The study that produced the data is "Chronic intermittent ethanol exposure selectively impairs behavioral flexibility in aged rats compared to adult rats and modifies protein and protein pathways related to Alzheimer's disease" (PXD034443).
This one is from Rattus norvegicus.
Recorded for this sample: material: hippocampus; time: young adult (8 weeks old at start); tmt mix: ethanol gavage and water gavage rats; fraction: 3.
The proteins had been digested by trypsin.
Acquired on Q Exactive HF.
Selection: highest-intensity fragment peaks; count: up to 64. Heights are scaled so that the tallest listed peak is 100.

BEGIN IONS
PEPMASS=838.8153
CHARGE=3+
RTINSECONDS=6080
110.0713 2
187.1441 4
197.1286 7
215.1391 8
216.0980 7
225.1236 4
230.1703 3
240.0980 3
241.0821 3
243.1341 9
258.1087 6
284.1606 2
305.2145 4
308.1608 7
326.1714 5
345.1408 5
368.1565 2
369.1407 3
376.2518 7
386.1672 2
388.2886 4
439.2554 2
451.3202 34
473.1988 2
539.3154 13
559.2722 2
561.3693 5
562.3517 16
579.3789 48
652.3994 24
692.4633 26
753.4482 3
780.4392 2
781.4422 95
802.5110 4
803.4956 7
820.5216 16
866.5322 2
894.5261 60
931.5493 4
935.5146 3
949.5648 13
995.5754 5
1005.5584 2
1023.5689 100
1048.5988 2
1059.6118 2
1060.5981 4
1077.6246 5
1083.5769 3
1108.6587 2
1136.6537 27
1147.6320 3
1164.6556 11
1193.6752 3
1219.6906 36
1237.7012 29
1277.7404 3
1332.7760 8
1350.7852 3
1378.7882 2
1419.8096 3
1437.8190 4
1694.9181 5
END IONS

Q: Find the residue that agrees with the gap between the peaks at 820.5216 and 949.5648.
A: Spacing 129.0432 -> glutamate (E), residue mass 129.0426.

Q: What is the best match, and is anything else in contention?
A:
- (tmtpro)-AYLELEITLSQEQIQK(tmtpro): firm, 99%

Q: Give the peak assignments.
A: 187.14 = internal IT-CO, 197.13 = internal IT-H2O, 215.14 = internal IT, 216.10 = internal SQ, 225.12 = internal LE-H2O, 240.10 = internal QE-H2O, 243.13 = internal LE, 258.11 = internal QE, 305.21 = whole tag, 345.14 = internal SQE, 368.16 = internal QEQ-H2O, 376.25 = b1, 386.17 = internal QEQ, 451.32 = y1, 473.20 = internal SQEQ, 539.32 = b2, 561.37 = y2-H2O, 562.35 = y2-NH3, 579.38 = y2, 652.40 = b3, 692.46 = y3, 753.45 = a4, 781.44 = b4, 802.51 = y4-H2O, 803.50 = y4-NH3, 820.52 = y4, 866.53 = a5, 894.53 = b5, 931.55 = y5-H2O, 949.56 = y5, 995.58 = a6, 1005.56 = b6-H2O, 1023.57 = b6, 1059.61 = y6-H2O, 1060.60 = y6-NH3, 1077.62 = y6, 1108.66 = a7, 1136.65 = b7, 1147.63 = y7-NH3, 1164.66 = y7, 1219.69 = b8-H2O, 1237.70 = b8, 1277.74 = y8, 1332.78 = b9-H2O, 1350.79 = b9, 1378.79 = y9, 1419.81 = b10-H2O, 1437.82 = b10, 1694.92 = b12

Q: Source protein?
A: Reticulon-1 (Rtn1, Q64548), residues 660 to 675.

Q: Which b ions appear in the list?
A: b1, b2, b3, b4, b5, b6, b7, b8, b9, b10 and b12.

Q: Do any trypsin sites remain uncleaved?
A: Missed cleavages: none.